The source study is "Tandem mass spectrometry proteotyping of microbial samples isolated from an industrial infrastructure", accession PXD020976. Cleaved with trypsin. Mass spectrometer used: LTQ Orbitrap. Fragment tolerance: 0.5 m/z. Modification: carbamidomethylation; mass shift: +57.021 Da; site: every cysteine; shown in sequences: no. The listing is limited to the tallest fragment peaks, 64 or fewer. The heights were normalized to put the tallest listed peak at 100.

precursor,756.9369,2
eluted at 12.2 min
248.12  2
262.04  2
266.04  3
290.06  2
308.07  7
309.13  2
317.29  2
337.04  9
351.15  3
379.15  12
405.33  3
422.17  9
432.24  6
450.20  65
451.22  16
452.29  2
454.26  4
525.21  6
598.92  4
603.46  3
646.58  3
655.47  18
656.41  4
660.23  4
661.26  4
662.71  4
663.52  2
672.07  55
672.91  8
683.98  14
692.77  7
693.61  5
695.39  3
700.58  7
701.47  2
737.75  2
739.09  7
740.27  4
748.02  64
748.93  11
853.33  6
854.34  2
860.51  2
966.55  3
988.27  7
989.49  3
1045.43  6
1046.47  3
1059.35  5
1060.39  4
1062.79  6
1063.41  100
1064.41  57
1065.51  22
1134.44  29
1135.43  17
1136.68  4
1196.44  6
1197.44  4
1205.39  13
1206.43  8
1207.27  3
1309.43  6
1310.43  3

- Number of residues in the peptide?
  16 residues in total.

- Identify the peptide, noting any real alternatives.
  IGHAAPLTGGIAHLGK
Conf.: very high, 99%

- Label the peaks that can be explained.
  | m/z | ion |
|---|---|
| 290.06 | b3-H2O |
| 308.07 | b3 |
| 351.15 | a4 |
| 379.15 | b4 |
| 422.17 | a5 |
| 450.20 | b5 |
| 451.22 | b5 13C |
| 454.26 | y4 |
| 525.21 | y5 |
| 655.47 | b14^2 |
| 660.23 | b7 |
| 672.07 | y14^2 |
| 683.98 | b15^2 |
| 695.39 | y7 |
| 748.02 | prec-H2O^2 |
| 853.33 | y9 |
| 854.34 | y9 13C |
| 988.27 | b11 |
| 1045.43 | y11-H2O |
| 1059.35 | b12 |
| 1060.39 | b12 13C |
| 1063.41 | y11 |
| 1064.41 | y11 13C |
| 1134.44 | y12 |
| 1135.43 | y12 13C |
| 1196.44 | b13 |
| 1197.44 | b13 13C |
| 1205.39 | y13 |
| 1206.43 | y13 13C |
| 1309.43 | b14 |
| 1310.43 | b14 13C |